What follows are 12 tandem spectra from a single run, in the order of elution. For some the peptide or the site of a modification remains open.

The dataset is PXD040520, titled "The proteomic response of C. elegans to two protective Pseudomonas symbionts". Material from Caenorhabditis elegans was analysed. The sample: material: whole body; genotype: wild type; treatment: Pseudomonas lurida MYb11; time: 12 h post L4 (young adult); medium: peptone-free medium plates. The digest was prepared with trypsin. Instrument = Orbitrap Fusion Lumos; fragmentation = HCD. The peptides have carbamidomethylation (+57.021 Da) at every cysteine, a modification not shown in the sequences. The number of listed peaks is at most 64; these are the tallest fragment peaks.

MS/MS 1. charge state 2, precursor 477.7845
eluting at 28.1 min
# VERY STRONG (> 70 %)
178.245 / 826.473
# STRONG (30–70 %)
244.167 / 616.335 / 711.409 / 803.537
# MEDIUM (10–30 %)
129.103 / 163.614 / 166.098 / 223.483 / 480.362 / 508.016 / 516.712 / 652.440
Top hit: KPLAATEPK [fairly high, 90%]
Chemical formula: C43H75N11O13
Error: -0.1 ppm
Measured neutral mass: 953.554 Da
Peaks accounted for: 129.103 = y1-H2O, 244.167 = y2, 616.335 = y6, 711.409 = b7, 826.473 = y8

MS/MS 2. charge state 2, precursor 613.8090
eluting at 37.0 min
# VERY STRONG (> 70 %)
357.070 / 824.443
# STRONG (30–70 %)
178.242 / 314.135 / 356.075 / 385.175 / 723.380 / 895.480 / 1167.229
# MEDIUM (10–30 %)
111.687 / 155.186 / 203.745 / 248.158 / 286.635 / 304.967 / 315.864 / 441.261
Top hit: [Acetyl]-STTATATTTTTK [fairly high, 90%]
Chemical formula: C49H87N13O23
Error: -0.3 ppm
Measured neutral mass: 1225.603 Da
Peaks accounted for: 248.158 = y2, 314.135 = b3-H2O, 385.175 = b4-H2O, 723.380 = y7, 824.443 = y8, 895.480 = y9

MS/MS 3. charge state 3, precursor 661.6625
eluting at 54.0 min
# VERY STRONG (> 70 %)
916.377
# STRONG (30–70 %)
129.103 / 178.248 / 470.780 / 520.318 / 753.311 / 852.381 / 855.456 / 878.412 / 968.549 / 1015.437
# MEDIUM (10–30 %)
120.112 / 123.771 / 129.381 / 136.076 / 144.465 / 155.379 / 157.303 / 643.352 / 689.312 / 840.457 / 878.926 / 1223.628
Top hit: KVSGPKEEIVYSM[Oxidation]ENEK [fairly high, 90%]
Chemical formula: C85H139N21O31S
Error: -0.5 ppm
Measured neutral mass: 1981.966 Da
Peaks accounted for: 129.103 = y1-H2O, 136.076 = Y immonium, 689.312 = y6-CH4SO, 753.311 = y6, 852.381 = y7-CH4SO, 855.456 = b8, 878.412 = y15 2+, 916.377 = y7, 968.549 = b9, 1015.437 = y8

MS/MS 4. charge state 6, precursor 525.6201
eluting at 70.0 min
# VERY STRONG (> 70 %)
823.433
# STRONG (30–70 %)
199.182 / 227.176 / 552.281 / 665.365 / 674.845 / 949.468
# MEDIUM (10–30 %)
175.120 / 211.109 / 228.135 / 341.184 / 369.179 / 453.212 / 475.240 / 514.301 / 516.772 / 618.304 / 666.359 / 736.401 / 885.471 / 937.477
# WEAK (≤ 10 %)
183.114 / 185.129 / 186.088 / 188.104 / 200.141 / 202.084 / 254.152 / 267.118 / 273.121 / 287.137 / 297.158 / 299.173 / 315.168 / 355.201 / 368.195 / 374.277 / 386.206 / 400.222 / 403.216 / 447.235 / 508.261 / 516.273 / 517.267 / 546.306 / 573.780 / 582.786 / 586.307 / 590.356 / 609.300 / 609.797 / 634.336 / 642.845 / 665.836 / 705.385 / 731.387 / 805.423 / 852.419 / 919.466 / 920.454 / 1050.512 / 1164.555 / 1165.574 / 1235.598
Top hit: none found
Measured neutral mass: 3147.677 Da

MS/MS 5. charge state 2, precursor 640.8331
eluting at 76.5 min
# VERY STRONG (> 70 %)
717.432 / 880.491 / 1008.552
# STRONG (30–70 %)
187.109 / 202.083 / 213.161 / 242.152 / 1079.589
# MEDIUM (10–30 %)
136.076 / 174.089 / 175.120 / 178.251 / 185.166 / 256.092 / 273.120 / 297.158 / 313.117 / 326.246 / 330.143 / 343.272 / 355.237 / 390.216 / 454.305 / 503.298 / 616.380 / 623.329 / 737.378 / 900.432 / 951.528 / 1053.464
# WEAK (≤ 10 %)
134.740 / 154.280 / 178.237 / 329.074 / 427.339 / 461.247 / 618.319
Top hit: NSAGAYTIIQSR [high, 99%]
Chemical formula: C54H89N17O19
Error: -0.3 ppm
Measured neutral mass: 1279.652 Da
Peaks accounted for: 136.076 = Y immonium, 174.089 = a2, 175.120 = y1, 202.083 = b2, 242.152 = internal IQ, 256.092 = b3-NH3, 273.120 = b3, 313.117 = b4-NH3, 330.143 = b4, 355.237 = internal IIQ, 390.216 = y3, 503.298 = y4, 616.380 = y5, 717.432 = y6, 880.491 = y7, 951.528 = y8, 1008.552 = y9, 1079.589 = y10

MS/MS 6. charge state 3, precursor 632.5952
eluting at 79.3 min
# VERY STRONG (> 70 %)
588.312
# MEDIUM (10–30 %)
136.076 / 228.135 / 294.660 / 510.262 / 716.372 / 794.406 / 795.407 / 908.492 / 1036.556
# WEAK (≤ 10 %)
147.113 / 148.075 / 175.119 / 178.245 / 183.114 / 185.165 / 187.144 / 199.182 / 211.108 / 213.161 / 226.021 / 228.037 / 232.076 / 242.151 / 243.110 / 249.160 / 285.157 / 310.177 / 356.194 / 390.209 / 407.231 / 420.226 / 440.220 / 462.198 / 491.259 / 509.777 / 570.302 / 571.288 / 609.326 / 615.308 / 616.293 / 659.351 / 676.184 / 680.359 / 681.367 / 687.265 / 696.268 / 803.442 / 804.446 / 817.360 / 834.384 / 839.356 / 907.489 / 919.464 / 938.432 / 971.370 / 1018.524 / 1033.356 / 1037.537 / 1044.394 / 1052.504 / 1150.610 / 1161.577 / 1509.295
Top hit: not identified
Measured neutral mass: 1894.764 Da

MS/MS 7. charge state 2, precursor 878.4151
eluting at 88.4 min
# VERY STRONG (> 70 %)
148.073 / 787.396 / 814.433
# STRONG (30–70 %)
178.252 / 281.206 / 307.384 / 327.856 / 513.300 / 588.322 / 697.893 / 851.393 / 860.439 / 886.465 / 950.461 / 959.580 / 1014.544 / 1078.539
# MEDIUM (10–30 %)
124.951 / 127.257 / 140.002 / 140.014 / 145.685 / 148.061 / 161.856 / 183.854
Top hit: ITDANYQVSVM[Oxidation]EVDR [low, 60%]
Measured neutral mass: 1754.816 Da
Peaks accounted for: 787.396 = y7-CH4SO, 851.393 = y7, 886.465 = y8-CH4SO, 950.461 = y8, 1078.539 = y9

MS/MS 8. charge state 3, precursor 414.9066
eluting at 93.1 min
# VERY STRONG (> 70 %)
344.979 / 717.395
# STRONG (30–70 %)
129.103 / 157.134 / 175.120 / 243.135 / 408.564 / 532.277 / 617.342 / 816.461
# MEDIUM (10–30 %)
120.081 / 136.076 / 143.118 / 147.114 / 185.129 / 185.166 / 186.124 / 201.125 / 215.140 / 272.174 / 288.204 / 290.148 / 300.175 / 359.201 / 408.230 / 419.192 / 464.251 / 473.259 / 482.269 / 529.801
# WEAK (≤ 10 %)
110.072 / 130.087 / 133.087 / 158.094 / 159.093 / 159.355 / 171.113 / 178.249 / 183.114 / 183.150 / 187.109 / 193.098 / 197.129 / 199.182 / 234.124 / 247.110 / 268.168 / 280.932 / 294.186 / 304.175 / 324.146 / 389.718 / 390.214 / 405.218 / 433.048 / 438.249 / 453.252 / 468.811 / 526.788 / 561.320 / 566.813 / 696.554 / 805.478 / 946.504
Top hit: ALLEVGKLEDR [high, 99%]
Chemical formula: C54H95N15O18
Error: +0.0 ppm
Measured neutral mass: 1241.698 Da
Peaks accounted for: 157.134 = a2, 158.094 = y1-NH3, 175.120 = y1, 185.129 = b2, 290.148 = y2, 359.201 = y6 2+, 419.192 = y3, 464.251 = y8-H2O 2+, 473.259 = y8 2+, 529.801 = y9 2+, 532.277 = y4, 717.395 = y6, 816.461 = y7

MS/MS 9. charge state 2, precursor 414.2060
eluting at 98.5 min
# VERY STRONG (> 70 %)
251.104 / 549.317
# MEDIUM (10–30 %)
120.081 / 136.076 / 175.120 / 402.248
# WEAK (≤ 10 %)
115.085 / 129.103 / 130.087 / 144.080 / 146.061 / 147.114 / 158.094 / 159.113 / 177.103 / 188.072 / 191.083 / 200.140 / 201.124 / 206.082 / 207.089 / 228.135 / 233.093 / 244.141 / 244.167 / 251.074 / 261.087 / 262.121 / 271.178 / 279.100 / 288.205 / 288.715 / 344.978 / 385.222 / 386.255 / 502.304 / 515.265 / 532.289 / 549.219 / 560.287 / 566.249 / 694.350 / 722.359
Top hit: no reliable match
Measured neutral mass: 826.397 Da

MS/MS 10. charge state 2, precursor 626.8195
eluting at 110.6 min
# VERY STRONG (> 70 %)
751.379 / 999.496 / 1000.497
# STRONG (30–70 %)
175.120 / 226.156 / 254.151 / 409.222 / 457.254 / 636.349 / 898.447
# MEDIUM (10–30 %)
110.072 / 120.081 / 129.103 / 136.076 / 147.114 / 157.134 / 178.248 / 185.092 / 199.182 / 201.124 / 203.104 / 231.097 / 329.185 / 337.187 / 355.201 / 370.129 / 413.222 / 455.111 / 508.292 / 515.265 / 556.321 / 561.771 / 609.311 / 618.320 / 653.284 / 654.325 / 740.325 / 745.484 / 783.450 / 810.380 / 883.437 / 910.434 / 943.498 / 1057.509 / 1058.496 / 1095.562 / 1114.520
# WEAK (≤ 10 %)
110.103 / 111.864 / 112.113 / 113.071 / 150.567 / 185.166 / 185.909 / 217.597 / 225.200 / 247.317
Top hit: no reliable match
Measured neutral mass: 1251.624 Da

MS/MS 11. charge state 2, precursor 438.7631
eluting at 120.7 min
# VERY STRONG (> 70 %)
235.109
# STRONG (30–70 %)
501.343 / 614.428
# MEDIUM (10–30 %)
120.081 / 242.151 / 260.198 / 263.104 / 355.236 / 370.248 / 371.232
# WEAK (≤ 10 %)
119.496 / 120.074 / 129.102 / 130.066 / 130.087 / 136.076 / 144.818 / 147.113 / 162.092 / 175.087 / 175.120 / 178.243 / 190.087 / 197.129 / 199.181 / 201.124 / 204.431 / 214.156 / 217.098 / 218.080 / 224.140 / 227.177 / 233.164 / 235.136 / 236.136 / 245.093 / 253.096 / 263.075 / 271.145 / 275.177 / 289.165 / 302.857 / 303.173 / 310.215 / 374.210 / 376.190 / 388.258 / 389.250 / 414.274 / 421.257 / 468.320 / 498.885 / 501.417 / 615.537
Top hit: DFLIQIK [high, 99%]
Chemical formula: C42H69N9O11
Error: -0.0 ppm
Measured neutral mass: 875.512 Da
Peaks accounted for: 120.081 = F immonium, 129.102 = y1-H2O, 130.087 = y1-NH3, 147.113 = y1, 199.181 = internal LI-CO, 214.156 = internal IQ-CO, 227.177 = internal LI, 235.109 = a2, 242.151 = internal IQ, 245.093 = b2-H2O, 260.198 = y2, 263.104 = b2, 355.236 = internal LIQ, 370.248 = y3-H2O, 371.232 = y3-NH3, 376.190 = b3, 388.258 = y3, 468.320 = internal LIQI, 501.343 = y4, 614.428 = y5

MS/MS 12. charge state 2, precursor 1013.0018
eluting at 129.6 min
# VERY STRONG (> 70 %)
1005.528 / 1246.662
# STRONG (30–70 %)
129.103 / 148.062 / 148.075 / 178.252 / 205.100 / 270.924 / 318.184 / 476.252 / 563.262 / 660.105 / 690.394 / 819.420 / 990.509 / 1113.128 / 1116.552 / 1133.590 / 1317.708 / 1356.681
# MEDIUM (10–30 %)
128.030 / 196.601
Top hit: FGLAGDM[Oxidation]ALQSVETLSGGQK [fairly high, 90%]
Chemical formula: C86H141N23O31S
Error: +0.3 ppm
Measured neutral mass: 2023.989 Da
Peaks accounted for: 129.103 = y1-H2O, 205.100 = b2, 318.184 = b3, 476.252 = y5, 690.394 = y7, 819.420 = y8, 1005.528 = y10, 1116.552 = y11-NH3, 1133.590 = y11, 1246.662 = y12, 1317.708 = y13